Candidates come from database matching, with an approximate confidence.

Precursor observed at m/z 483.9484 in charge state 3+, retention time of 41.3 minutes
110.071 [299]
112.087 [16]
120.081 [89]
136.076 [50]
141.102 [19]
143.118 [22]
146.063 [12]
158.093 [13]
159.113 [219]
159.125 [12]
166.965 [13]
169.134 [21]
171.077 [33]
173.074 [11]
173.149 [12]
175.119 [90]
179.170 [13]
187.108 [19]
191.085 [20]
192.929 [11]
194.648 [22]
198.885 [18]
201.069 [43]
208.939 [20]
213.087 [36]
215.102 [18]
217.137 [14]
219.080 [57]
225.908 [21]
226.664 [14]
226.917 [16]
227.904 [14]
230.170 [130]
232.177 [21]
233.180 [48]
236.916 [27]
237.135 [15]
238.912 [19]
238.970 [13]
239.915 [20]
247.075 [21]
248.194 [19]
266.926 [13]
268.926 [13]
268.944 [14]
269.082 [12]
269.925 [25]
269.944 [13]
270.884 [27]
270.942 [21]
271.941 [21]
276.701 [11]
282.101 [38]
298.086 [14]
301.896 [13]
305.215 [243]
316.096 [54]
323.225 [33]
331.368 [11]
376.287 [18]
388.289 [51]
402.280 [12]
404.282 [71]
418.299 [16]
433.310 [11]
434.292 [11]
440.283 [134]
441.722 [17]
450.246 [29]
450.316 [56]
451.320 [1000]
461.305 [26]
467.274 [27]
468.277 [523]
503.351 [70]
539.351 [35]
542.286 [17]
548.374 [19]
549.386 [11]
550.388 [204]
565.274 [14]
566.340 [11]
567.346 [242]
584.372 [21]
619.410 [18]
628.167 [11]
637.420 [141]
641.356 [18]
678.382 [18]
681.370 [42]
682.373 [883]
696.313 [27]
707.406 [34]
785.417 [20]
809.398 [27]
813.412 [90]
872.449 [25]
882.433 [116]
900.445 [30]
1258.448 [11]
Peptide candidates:
1. (tmtpro)-YVDMSVK(tmtpro) - 0.99
Modified residues: a TMTpro tag on the N-terminus and a TMTpro tag on K7; Elemental formula: C53[13C]14H110N10[15N]4O18S; Calculated monoisotopic mass: 1448.8194 Da; Share of listed intensity explained: 66%; Backbone bonds with an ion: 6 of 6; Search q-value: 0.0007; Organism: Homo sapiens; Precursor neutral mass: 1448.823 Da
What each peak is:
451.320 → y1
682.373 → b3
468.277 → b1
305.215 → cleaved tag
567.346 → b2
159.113 → internal-SV-CO
550.388 → y2
637.420 → y3
440.283 → a1
882.433 → b5-H2O
813.412 → b4
219.080 → internal-MS
136.076 → immonium Y
201.069 → internal-MS-H2O
539.351 → a2
900.445 → b5
872.449 → a5
247.075 → internal-DM
785.417 → a4
191.085 → internal-MS-CO
187.108 → internal-SV
215.102 → internal-VD
619.410 → y3-H2O
434.292 → y1-NH3
433.310 → y1-H2O

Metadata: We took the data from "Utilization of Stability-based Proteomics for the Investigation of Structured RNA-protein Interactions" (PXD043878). The sample material stems from Homo sapiens. Digestion enzyme: trypsin. Mass spectrometer Orbitrap Exploris 480, fragmentation HCD.